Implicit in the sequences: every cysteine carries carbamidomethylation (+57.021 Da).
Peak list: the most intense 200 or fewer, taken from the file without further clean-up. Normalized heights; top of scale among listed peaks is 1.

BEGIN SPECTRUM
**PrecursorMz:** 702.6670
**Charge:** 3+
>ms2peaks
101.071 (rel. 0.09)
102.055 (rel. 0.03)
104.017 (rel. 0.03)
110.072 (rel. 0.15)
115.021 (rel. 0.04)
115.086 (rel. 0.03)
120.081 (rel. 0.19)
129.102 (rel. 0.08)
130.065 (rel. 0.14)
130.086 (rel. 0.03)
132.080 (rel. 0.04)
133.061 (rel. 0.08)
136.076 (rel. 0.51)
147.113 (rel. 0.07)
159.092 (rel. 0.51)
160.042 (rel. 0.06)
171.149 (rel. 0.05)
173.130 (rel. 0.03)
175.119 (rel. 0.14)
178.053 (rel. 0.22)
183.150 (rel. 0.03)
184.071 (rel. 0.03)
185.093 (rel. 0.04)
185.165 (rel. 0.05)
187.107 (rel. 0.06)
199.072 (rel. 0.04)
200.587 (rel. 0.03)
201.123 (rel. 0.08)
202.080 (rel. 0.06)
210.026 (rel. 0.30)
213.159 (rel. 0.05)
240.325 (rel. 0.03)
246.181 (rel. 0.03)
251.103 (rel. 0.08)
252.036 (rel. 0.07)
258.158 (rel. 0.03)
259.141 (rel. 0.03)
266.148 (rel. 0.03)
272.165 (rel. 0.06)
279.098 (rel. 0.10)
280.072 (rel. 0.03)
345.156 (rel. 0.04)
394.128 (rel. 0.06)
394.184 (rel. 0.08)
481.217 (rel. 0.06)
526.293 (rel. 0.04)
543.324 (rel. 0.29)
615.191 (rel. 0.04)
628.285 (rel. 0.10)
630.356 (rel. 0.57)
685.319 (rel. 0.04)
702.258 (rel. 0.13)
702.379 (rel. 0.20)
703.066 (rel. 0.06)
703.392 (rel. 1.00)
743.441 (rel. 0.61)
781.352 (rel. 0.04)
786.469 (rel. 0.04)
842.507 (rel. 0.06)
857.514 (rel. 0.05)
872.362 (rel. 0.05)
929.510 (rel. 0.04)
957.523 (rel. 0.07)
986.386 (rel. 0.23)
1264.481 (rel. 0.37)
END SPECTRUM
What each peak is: immonium Q (101.07); immonium H (110.07); immonium F (120.08); immonium Y (136.08); y1 (175.12); SP internal (185.09); VL-CO internal (185.17); LS internal (201.12); VL internal (213.16); DY-CO internal (251.10); y5²⁺ (272.17); DY internal (279.10); b4 (394.18); b5 (481.22); y5-NH3 (526.29); y5 (543.32); b6 (628.29); y6 (630.36); y7 (743.44); y8 (842.51); y9 (957.52); b10 (986.39); b12 (1264.48)
Assignment: HGQASFGADDYDVLSPTGIR, 99%
Modified residues: none | Molecular formula: C91H136N26O32 | Mass error: -1.1 ppm | Share of listed intensity explained: 50% | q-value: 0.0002 | Observed mass: 2104.979 Da

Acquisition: Digestion: trypsin. The mass spectrometer used for acquisition was Orbitrap Fusion. Note that fragments of known charge are reported as if singly charged.